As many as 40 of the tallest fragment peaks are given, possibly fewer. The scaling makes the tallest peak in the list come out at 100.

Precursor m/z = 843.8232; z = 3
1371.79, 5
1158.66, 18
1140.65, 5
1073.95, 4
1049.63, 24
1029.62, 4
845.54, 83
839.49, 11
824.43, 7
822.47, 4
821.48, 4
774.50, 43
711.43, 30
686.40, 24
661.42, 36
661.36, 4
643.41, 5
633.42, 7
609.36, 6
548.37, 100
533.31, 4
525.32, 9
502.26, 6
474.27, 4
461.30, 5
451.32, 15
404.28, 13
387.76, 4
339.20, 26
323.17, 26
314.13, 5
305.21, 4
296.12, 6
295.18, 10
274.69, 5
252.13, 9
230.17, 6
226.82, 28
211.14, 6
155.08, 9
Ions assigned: 548.37 y2, 845.54 b6, 774.50 b5, 661.42 b4, 711.43 y3, 323.17 internal PGPA, 339.20 internal PLQ, 686.40 y10²⁺, 1049.63 y6, 1158.66 b9, 451.32 y1, 404.28 b1, 839.49 y4, 155.08 internal PG, 525.32 y6²⁺, 252.13 internal PGP, 633.42 a4, 296.12 internal PSE-H2O, 609.36 y8²⁺, 211.14 internal PL, 502.26 internal PLQY, 461.30 b2, 314.13 internal PSE, 1140.65 b9-H2O, 1371.79 y10, 274.69 y2²⁺, 643.41 b4-H2O, 822.47 y4-NH3, 1029.62 b8, 533.31 internal PGPAPL, 305.21 intact tag, 821.48 y4-H2O
Peptide call: (tmtpro)-VGSILAPSEPGPAPLQYPK(tmtpro) [0.99]
Mods: a TMTpro tag on the N-terminus and a TMTpro tag on K19 | Calculated monoisotopic mass: 2528.4500 Da | Bonds covered: 13 of 18 | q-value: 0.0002 | Source protein: Putative UVB-resistance protein (Bd2486, Q6MKB8) | Residues: 33-51 | Order not fixed by the main ion series: S3-I4, P7-S8, P10-G11, P12-A13, P14-L15

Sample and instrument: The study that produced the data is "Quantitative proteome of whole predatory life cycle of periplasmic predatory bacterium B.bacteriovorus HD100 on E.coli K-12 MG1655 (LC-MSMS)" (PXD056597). Species sampled: Bdellovibrio bacteriovorus HD100. Sample conditions: strain: HD100 and K-12 MG1655; material: cell pellet; genotype: wild type; medium: Ca/HEPES buffer. The peptides result from digestion with trypsin. Instrument for these spectra: Orbitrap Fusion Lumos.